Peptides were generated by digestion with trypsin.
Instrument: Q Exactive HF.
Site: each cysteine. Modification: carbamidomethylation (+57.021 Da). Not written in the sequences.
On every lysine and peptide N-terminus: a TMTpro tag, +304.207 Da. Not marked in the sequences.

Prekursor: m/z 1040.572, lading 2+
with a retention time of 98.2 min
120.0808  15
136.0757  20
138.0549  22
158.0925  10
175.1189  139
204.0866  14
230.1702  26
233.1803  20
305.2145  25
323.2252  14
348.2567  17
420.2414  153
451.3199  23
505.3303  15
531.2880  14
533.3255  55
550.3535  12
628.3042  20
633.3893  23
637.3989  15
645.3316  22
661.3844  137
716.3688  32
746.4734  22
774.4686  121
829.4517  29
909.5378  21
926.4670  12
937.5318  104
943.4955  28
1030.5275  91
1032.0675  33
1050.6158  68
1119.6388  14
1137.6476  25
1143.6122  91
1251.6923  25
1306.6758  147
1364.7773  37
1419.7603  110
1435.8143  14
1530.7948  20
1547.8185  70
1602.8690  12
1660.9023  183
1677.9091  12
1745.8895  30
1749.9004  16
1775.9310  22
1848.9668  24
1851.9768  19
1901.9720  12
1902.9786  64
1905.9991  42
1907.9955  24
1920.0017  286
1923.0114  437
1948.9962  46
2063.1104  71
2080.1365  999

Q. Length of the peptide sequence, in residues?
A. The peptide has 15 residues.

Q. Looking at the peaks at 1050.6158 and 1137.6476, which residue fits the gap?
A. A residue mass of 87.0320, that of serine (S), matches the observed gap of 87.0318.

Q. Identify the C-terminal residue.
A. R (arginine).

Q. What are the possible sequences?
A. DLQLYLSNLANQIDR
Estimated confidence: secure, 99%

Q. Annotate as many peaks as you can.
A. 175.1189 [y1]; 531.2880 [y4]; 645.3316 [y5]; 716.3688 [y6]; 829.4517 [y7]; 943.4955 [y8]; 1030.5275 [y9]; 1143.6122 [y10]; 1306.6758 [y11]; 1419.7603 [y12]; 1547.8185 [y13]; 1660.9023 [y14]; 420.2414 [b1]; 533.3255 [b2]; 661.3844 [b3]; 774.4686 [b4]; 937.5318 [b5]; 1050.6158 [b6]; 1137.6476 [b7]; 1251.6923 [b8]; 1364.7773 [b9]; 1435.8143 [b10]; 1677.9091 [b12]; 158.0925 [y1-NH3]; 628.3042 [y5-NH3]; 926.4670 [y8-NH3]; 1530.7948 [y13-NH3]; 1119.6388 [b7-H2O]; 505.3303 [a2]; 633.3893 [a3]; 746.4734 [a4]; 909.5378 [a5]; 1032.0675 [p-NH3++]; 2080.1365 [p]; 136.0757 [immonium Y]; 305.2145 [cleaved tag]

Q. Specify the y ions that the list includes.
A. y1, y4, y5, y6, y7, y8, y9, y10, y11, y12, y13 and y14.